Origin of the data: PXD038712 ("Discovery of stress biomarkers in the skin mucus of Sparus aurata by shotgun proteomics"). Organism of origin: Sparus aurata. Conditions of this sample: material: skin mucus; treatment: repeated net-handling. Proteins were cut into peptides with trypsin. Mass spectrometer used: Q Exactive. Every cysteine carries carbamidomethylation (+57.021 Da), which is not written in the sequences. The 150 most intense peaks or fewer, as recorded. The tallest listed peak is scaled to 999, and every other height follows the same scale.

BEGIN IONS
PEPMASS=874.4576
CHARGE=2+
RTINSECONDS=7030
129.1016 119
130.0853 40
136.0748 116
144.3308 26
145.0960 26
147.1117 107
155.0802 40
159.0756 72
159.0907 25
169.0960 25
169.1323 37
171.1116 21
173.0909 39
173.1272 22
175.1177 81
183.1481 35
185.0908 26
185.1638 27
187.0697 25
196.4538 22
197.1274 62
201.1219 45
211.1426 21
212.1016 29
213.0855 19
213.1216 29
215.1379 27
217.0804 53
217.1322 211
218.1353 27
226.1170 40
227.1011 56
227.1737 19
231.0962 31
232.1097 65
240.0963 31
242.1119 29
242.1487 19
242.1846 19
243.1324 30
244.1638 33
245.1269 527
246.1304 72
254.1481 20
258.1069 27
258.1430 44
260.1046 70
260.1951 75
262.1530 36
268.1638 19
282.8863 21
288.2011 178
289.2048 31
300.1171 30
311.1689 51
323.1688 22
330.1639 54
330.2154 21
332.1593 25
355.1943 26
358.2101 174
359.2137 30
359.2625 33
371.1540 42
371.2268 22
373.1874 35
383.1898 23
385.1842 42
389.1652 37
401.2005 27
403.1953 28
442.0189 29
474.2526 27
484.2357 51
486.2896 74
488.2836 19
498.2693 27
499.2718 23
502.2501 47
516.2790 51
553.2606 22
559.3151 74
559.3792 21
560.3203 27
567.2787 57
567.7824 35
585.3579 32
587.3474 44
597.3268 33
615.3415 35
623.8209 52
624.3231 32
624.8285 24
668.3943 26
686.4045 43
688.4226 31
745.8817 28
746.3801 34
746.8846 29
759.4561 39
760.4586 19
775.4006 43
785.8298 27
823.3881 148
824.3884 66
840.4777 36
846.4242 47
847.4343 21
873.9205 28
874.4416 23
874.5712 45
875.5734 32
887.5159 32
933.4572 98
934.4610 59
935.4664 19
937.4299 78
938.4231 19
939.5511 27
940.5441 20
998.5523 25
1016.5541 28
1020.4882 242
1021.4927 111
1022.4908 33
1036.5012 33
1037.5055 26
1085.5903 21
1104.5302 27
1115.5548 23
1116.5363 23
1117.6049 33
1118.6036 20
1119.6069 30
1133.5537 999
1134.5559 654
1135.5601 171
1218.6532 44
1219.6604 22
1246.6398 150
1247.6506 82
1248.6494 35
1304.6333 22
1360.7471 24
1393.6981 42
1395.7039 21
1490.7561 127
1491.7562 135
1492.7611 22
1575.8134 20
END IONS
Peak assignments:
175.1177 → y_1 +R
288.2011 → y_2 +L
559.3151 → y_5 +GVD
846.4242 → y_8 +ATD
933.4572 → y_9 +S
1020.4882 → y_10 +S
1575.8134 → y_15
173.0909 → b_2 +TA
389.1652 → b_4 +SE
502.2501 → b_5 +L
1115.5548 → y_11-H2O
1116.5363 → y_11-NH3
155.0802 → b_2-H2O
242.1119 → b_3-H2O
371.1540 → b_4-H2O
484.2357 → b_5-H2O
597.3268 → b_6-H2O
145.0960 → a_2
474.2526 → a_5
330.1639 → int(SEL)
401.2005 → int(ASEL)
289.2048 → y_2 isotope
560.3203 → y_5 isotope
847.4343 → y_8 isotope
934.4610 → y_9 isotope
935.4664 → y_9 2nd isotope
1021.4927 → y_10 isotope
1022.4908 → y_10 2nd isotope
Match: TASELLLSSATDGVDLR - 99%
Mods: none
Precursor mass error: +0.4 ppm
Share of listed intensity explained: 17%
Source protein: Ankyrin repeat and KH domain containing 1 (ANKHD1, A0A671UQ83)
Residues: 111-127
Taxon: Sparus aurata
Measured neutral mass: 1746.901 Da
Stretches of unproven order: T1-A2, S3-E4, A10-D12, G13-D15